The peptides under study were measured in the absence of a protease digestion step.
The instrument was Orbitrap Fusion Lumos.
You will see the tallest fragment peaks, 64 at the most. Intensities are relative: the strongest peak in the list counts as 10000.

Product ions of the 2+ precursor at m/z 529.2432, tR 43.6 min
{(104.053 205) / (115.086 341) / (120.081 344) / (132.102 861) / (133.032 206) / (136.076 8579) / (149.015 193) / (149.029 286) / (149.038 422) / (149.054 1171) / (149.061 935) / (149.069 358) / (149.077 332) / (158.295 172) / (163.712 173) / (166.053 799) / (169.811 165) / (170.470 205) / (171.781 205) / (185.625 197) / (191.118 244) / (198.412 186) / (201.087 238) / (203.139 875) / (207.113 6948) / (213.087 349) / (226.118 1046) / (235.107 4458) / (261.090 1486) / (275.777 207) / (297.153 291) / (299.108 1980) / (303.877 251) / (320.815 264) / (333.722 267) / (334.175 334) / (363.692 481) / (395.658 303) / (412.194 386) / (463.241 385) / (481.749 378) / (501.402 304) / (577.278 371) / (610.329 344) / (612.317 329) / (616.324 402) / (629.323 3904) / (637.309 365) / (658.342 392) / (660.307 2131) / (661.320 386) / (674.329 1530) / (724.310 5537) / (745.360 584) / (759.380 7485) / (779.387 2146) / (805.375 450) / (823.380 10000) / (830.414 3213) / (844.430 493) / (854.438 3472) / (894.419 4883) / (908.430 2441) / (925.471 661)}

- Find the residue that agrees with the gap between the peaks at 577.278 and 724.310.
  Peak-to-peak difference 147.032; matches methionine (M) with oxidation, residue mass 147.035.

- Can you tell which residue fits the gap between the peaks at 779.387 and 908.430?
  gap=129.043; residue=glutamate (E); residue mass=129.043

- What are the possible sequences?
  YAVM[Oxidation]RAAEM
Estimated confidence: very strong, 99%
Next best: none

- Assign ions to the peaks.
  104.053 -> imm M, 136.076 -> imm Y, 201.087 -> int AE, 207.113 -> a2, 235.107 -> b2, 261.090 -> y2-H2O, 334.175 -> b3, 412.194 -> y7++, 577.278 -> y5, 637.309 -> b5, 724.310 -> y6, 759.380 -> y7-CH4SO, 779.387 -> b7, 805.375 -> y7-H2O, 823.380 -> y7, 830.414 -> y8-CH4SO, 844.430 -> b8-CH4SO, 894.419 -> y8, 908.430 -> b8

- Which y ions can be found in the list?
  y5, y6, y7 and y8.